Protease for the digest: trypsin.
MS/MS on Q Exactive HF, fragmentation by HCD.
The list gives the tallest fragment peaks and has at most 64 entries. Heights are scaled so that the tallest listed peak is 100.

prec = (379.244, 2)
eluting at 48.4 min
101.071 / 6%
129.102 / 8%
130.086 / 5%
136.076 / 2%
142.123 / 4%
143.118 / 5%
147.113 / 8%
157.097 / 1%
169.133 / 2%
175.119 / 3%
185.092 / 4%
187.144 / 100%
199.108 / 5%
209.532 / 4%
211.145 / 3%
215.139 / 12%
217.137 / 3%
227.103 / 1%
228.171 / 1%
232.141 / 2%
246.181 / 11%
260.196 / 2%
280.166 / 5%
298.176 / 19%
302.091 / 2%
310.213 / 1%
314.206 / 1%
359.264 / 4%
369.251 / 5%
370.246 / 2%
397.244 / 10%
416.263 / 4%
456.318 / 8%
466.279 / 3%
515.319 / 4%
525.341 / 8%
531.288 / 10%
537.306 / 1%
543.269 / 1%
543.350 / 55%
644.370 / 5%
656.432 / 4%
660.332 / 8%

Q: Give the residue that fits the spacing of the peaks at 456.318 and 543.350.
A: They sit 87.032 apart, and that matches serine (S) (residue mass 87.032).

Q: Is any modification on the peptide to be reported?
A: None to report.

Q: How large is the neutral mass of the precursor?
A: M = (m/z − 1.00728) × 2 = 756.473 Da.

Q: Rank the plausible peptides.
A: TISPLVK, probability 0.99

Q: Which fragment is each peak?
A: y1 = 147.113; y2 = 246.181; y3 = 359.264; y4 = 456.318; y5 = 543.350; y6 = 656.432; b2 = 215.139; y1-18 = 129.102; y1-17 = 130.086; y2-18 = 228.171; y5-18 = 525.341; a2 = 187.144; int. SP-28 = 157.097; int. SP = 185.092; int. PL = 211.145; int. ISP-18 = 280.166; int. ISP = 298.176; int. PLV = 310.213; int. SPLV = 397.244

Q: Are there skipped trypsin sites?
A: There are none.

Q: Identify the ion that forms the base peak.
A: m/z 187.144, ion a2, the first 2 residues (TI), charge 1+, minus CO.

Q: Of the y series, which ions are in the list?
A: y1, y2, y3, y4, y5 and y6.

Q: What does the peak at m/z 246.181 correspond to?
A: m/z 246.181 is y2: the last 2 residues (VK), charge 1+.